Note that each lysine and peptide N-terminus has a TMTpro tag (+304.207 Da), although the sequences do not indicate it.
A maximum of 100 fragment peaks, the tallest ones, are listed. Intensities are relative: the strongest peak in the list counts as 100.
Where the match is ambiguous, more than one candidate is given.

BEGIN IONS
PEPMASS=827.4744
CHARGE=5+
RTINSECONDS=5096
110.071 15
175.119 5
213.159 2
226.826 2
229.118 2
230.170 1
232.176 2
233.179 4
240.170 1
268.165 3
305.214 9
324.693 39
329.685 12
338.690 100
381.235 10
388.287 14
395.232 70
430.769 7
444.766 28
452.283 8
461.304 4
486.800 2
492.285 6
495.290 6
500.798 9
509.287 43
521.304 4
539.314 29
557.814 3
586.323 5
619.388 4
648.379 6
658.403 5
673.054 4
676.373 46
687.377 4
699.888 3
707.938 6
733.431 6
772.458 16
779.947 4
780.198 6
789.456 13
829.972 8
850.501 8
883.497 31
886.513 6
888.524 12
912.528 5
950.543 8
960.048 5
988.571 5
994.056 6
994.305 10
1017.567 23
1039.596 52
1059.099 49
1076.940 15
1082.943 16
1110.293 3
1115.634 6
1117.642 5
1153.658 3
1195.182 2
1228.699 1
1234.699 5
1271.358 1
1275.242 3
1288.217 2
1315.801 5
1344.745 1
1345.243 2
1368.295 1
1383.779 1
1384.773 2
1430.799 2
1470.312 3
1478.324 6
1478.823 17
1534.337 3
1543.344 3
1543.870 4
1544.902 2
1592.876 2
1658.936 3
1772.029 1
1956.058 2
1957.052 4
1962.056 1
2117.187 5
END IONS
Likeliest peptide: FSHLVEPGLNWKPTFIDEVKPVNVEAVR
Certainty: 0.99
Other candidates: none close
PTMs: only the fixed ones
Elemental formula: C174[13C]21H305N41[15N]6O50
Calculated mass: 4132.3295 Da
Precursor error: +1.5 ppm
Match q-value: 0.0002
Precursor neutral mass: 4132.336 Da
Stretches of unproven order: P13-T14, P21-V22, N23-V27
Peaks accounted for: H immonium (110.07) | y1 (175.12) | LV internal (213.16) | VE internal (229.12) | PGL internal (268.17) | whole tag (305.21) | b3-H2O++ (329.69) | b3++ (338.69) | b4++ (395.23) | b5++ (444.77) | b1 (452.28) | b6++ (509.29) | b2-H2O (521.30) | b2 (539.31) | b7++ (557.81) | b8++ (586.32) | WK internal (619.39) | a3 (648.38) | y9++ (658.40) | b12+++ (673.05) | b3 (676.37) | y6 (687.38) | b10++ (699.89) | y10++ (707.94) | NWK internal (733.43) | y11++ (772.46) | b4 (789.46) | y12++ (829.97) | y17+++ (850.50) | y8 (883.50) | y13++ (886.51) | b5 (888.52) | y18+++ (912.53) | y19+++ (950.54) | y14++ (960.05) | b6 (1017.57) | y22+++ (1039.60) | y16++ (1059.10) | y24+++ (1115.63) | y17++ (1275.24) | y9 (1315.80) | y18++ (1368.30) | y12 (1658.94) | y13 (1772.03) | y16 (2117.19)

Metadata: Digestion was done with trypsin. Instrument | Orbitrap Fusion Lumos.